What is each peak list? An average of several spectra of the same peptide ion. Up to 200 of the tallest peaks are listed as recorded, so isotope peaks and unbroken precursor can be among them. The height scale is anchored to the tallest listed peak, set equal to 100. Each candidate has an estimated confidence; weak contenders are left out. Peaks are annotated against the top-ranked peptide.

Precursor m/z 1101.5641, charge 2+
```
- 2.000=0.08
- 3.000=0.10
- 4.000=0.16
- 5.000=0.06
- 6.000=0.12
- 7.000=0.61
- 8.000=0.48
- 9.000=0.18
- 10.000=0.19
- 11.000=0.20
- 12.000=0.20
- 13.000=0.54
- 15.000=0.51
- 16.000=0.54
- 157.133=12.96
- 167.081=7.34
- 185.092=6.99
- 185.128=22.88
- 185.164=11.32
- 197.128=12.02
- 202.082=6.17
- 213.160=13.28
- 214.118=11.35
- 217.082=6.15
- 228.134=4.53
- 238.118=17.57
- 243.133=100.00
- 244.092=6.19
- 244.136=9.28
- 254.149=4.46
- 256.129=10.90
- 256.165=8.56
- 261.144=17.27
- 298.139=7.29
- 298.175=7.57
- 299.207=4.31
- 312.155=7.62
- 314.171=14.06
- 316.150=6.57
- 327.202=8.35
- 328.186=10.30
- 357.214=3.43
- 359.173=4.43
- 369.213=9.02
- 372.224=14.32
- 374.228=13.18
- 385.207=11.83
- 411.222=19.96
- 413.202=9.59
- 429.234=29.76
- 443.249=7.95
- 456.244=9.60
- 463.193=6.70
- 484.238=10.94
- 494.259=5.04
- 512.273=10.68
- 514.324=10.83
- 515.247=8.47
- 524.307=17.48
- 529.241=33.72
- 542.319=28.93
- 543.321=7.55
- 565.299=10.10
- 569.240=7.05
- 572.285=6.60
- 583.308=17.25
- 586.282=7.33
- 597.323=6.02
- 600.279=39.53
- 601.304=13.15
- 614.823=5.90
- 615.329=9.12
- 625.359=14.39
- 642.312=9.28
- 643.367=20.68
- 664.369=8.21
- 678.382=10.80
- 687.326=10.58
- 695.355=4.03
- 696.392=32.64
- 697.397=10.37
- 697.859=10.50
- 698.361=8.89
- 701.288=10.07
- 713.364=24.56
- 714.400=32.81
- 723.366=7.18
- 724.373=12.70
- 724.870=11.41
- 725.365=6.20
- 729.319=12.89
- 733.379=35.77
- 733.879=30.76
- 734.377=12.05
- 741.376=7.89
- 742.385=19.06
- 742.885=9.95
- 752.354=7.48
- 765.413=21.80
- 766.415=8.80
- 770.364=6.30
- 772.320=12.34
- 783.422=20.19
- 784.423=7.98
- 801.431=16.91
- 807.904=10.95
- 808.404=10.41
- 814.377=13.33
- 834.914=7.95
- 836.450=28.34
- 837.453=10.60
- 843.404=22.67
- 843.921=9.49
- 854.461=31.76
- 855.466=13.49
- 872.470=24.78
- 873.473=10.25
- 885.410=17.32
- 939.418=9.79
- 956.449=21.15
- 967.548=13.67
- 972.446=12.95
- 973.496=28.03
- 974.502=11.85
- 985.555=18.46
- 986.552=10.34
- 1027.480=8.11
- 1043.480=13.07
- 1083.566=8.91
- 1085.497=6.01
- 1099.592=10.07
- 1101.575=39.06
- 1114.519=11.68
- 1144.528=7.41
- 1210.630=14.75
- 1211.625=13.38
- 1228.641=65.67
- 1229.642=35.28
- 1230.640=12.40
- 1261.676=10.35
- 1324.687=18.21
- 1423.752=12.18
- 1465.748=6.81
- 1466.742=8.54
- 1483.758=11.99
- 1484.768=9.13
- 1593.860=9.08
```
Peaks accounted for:
| m/z | ion |
|---|---|
| 243.13 | y2-18 |
| 1101.58 | precursor^2 |
| 529.24 | int. PSAMAA |
| 714.40 | b7 |
| 696.39 | b7-18 |
| 854.46 | b9-18 |
| 429.23 | b4 |
| 542.32 | b5 |
| 973.50 | y10 |
| 872.47 | b9 |
| 643.37 | b6 |
| 783.42 | b8-18 |
| 411.22 | b4-18 |
| 985.56 | b10 |
| 238.12 | int. PSA-18 |
| 524.31 | b5-18 |
| 261.14 | y2 |
| 801.43 | b8 |
| 625.36 | b6-18 |
| 314.17 | int. ALE |
| 967.55 | b10-18 |
| 855.47 | b9-18 13C |
| 213.16 | b2 |
| 374.23 | y3 |
| 974.50 | y10 13C |
| 385.21 | int. AALE |
| 214.12 | int. AAA |
| 185.16 | a2 |
| 256.13 | int. PSA |
| 514.32 | a5 |
| 697.40 | b7-18 13C |
| 986.55 | b10 13C |
| 328.19 | b3 |
| 873.47 | b9 13C |
| 244.14 | y2-18 13C |
| 256.17 | int. AAL |
| 1466.74 | b15-18 |
| 327.20 | int. AAAL |
| 784.42 | b8-18 13C |
| 543.32 | b5 13C |
| 298.14 | int. VDT-18 |
| 316.15 | int. VDT |
Putative peptide: IVDTLTASALN[+0.9840]EPSAMAAALEL
Assignment confidence: very strong
Theoretical neutral mass: 2201.1137 Da | Protein match: Malonyl CoA-acyl carrier protein transacylase (fabD, P0AAI9)

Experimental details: Derived from Escherichia coli. Fragmented using HCD.